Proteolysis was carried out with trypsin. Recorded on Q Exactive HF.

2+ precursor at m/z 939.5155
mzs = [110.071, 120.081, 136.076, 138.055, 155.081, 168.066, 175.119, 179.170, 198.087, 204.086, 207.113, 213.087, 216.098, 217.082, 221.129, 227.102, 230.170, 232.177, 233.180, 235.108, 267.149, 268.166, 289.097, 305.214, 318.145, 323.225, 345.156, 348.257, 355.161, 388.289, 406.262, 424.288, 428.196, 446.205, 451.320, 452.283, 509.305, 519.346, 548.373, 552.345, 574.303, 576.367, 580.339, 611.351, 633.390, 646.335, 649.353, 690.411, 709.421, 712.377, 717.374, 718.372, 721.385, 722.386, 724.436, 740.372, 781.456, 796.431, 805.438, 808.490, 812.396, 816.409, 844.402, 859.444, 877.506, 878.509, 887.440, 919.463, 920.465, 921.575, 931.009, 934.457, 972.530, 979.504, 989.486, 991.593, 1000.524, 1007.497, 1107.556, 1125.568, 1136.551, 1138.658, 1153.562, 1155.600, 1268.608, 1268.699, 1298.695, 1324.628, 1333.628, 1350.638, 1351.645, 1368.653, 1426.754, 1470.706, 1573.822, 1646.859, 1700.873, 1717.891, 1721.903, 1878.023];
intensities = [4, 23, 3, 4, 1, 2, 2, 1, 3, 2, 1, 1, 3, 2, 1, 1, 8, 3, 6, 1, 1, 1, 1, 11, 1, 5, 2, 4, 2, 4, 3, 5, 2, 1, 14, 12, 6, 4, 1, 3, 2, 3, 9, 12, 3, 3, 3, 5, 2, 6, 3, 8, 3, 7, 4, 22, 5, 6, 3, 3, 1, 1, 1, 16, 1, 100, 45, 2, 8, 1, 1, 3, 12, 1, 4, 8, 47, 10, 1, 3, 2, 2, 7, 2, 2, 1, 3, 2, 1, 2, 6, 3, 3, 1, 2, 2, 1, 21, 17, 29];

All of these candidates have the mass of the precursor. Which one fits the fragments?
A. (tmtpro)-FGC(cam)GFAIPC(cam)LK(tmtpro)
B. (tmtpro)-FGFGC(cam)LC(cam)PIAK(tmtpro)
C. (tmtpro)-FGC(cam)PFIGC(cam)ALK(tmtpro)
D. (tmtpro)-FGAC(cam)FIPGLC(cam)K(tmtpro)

D

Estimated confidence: 0.99
Marked peaks: 120.081 is immonium F; 155.081 is internal-PG; 268.166 is internal-IPG; 289.097 is internal-GAC(cam); 305.214 is intact tag; 424.288 is a1; 428.196 is internal-PGLC(cam); 451.320 is y1; 452.283 is b1; 509.305 is b2; 552.345 is a3; 580.339 is b3; 611.351 is y2; 712.377 is a4; 724.436 is y3; 740.372 is b4; 781.456 is y4; 859.444 is a5; 878.509 is y5; 887.440 is b5; 931.009 is prec-NH3^2; 972.530 is a6; 991.593 is y6; 1000.524 is b6; 1138.658 is y7; 1298.695 is y8; 1426.754 is y10; 1878.023 is prec